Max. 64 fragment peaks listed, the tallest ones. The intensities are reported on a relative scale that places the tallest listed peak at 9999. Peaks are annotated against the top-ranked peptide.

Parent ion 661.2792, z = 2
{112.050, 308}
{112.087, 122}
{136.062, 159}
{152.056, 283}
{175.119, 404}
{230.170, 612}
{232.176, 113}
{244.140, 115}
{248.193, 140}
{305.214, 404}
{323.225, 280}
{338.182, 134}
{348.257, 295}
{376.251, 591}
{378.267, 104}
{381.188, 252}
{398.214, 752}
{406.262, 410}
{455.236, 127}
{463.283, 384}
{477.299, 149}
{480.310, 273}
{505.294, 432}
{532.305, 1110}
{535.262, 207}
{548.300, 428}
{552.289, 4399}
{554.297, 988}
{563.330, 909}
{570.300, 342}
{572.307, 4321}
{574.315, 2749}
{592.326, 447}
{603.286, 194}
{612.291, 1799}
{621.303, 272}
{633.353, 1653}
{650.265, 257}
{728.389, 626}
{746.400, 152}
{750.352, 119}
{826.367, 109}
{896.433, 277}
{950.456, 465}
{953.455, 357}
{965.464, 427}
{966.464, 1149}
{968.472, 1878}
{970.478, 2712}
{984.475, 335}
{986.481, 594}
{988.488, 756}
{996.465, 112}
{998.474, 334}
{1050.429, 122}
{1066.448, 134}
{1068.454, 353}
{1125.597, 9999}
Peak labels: 175.119 -> y1 | 650.265 -> y6 | 376.251 -> b1 | 505.294 -> b2 | 826.367 -> b5 | 244.140 -> y2-H3PO4 | 398.214 -> y4-H3PO4 | 455.236 -> y5-H3PO4 | 552.289 -> y6-H3PO4 | 574.315 -> b3-H3PO4 | 728.389 -> b5-H3PO4 | 348.257 -> a1 | 477.299 -> a2 | 612.291 -> parent-H3PO4^2+ | 112.087 -> imm. R-NH3 | 305.214 -> cleaved tag
What it could be:
  [TMTpro]-AES[Phospho]PGPGS[Phospho]R (confident)
Mods: a TMTpro tag on the N-terminus, phosphorylation on S3 and phosphorylation on S8
Formula: C42[13C]7H83N13[15N]2O23P2
Share of listed intensity explained: 28%
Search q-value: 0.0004
Protein: E3 ubiquitin-protein ligase MYCBP2 (Mycbp2, Q7TPH6)
Protein positions: 2882-2890
Organism: Mus musculus
Neutral mass: 1320.544 Da
Residues whose order the peaks leave open: P4-G5, P6-S8

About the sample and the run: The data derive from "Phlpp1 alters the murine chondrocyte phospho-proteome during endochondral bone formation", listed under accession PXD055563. Organism(s): Mus musculus. Sample details: material: chondrocytes; extract: phosphopeptide enriched (Fe-NTA); fraction: 10. Digestion: trypsin. The spectra were recorded on Orbitrap Fusion Lumos.